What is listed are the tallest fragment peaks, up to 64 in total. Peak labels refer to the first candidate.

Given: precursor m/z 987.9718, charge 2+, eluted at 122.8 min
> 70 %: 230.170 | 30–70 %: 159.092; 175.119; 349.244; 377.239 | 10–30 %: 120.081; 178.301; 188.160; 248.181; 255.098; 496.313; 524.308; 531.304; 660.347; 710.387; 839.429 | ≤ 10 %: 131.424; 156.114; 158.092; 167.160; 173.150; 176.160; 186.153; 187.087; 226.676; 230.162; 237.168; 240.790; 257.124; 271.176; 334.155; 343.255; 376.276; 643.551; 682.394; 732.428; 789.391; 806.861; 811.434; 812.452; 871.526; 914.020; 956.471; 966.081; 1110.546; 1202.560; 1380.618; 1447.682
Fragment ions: y1 +R (175.12), y4 +GWI (531.30), y5 +E (660.35), y6 +E (789.39), b1 +[+229.1629]-F (377.24), b2 +F (524.31), b3 +W (710.39), b4 +E (839.43), y1-NH3 (158.09), y2-NH3 (271.18), a1 (349.24), a2 (496.31), a3 (682.39), a4 (811.43), FW internal (334.16), imm(F) (120.08), imm(W) (159.09), intact tag (230.17)
Interpretation: [+229.1629]-FFWEM[+15.9949]AEEEGWIR (confidence 0.99)
Mods: a TMT 6/10/11-plex tag on the N-terminus and oxidation on M5; Formula: C90[13C]4H128N19[15N]O25S; Mass error: +5.4 ppm; Explained intensity: 65%; Bond coverage: 8 of 12; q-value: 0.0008; Protein match: Spectrin beta chain, non-erythrocytic 1 (Sptbn1, Q62261); Position in protein: 643-655; Organism: Mus musculus; Precursor neutral mass: 1973.929 Da

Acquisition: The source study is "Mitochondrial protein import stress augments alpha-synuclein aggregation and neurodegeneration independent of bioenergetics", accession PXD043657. Taxonomy: Mus musculus. The sample: material: spinal cord, Triton X-100 insoluble fraction; extract: 0.5% Triton X-100 insoluble fraction. Proteins were subjected to digestion with trypsin. Recorded on Orbitrap Fusion Lumos.